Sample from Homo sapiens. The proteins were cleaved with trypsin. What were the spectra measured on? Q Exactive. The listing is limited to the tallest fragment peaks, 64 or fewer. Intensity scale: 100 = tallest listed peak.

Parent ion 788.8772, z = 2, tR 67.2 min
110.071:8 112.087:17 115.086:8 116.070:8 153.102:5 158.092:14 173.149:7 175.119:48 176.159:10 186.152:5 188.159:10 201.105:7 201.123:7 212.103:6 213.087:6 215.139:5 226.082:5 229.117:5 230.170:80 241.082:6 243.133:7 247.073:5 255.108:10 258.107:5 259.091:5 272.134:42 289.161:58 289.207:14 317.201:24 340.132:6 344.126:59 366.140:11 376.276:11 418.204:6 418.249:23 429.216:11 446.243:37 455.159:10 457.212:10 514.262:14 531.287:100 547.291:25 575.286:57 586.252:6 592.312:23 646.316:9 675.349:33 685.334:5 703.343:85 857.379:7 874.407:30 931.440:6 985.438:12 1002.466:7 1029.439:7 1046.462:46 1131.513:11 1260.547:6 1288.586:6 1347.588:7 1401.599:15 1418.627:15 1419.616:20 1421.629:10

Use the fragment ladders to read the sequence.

Precursor m/z 788.8772 at 2+ works out to 1575.740 Da neutral mass.

y-ion series, C-terminus onward, starting at 19.018 (water plus a proton):
y1 175.119: +156.101 = R
y2 289.161: +114.042 = N
y3 418.204: +129.043 = E
y4 531.287: +113.083 = L/I
y5 646.316: +115.029 = D
y7 874.407: +228.091 = tentatively M + P, or N + N, order unknown
y8 1002.466: +128.059 = Q
y9 1131.513: +129.047 = E
y10 1260.547: +129.034 = E
The last y ion falls 316.20 short of MH+, which corresponds to S with the terminal +229.16

In the b series, reading runs from the N-terminus and begins at a proton (1.007):
b1 317.201: +316.194 = S with the terminal +229.16
b2 446.243: +129.042 = E
b3 575.286: +129.043 = E
b4 703.343: +128.057 = Q
b6 931.440: +228.097 = tentatively D + L/I, or E + V, or M + P, or N + N, order unknown
b7 1046.462: +115.022 = D
b9 1288.586: +242.124 = tentatively E + L/I, order unknown
Gap from the last b ion to MH+ - H2O: 270.15 = tentatively N + R, order unknown

From these steps alone: [TMT6plex]-SEEQ{228.097}DLENR. Read L as L or I.

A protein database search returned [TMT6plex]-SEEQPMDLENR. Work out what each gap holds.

Gap 228.097 -> PM (228.093)
Total: 1575.740 Da calculated, 1575.740 Da from the precursor.

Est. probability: 99%
Peaks accounted for: 175.119: y1, 289.161: y2, 418.204: y3, 531.287: y4, 646.316: y5, 874.407: y7, 1002.466: y8, 1131.513: y9, 1260.547: y10, 317.201: b1, 446.243: b2, 575.286: b3, 703.343: b4, 931.440: b6, 1046.462: b7, 1288.586: b9, 158.092: y1-NH3, 272.134: y2-NH3, 514.262: y4-NH3, 857.379: y7-NH3, 985.438: y8-NH3, 685.334: b4-H2O, 1029.439: b7-NH3, 289.207: a1, 418.249: a2, 547.291: a3, 675.349: a4, 201.123: internal DL-CO, 215.139: internal LE-CO, 229.117: internal DL, 241.082: internal EE-H2O, 243.133: internal LE, 247.073: internal MD, 258.107: internal EQ, 259.091: internal EE, 344.126: internal PMD, 457.212: internal PMDL, 586.252: internal PMDLE, 112.087: immonium R-NH3, 230.170: whole tag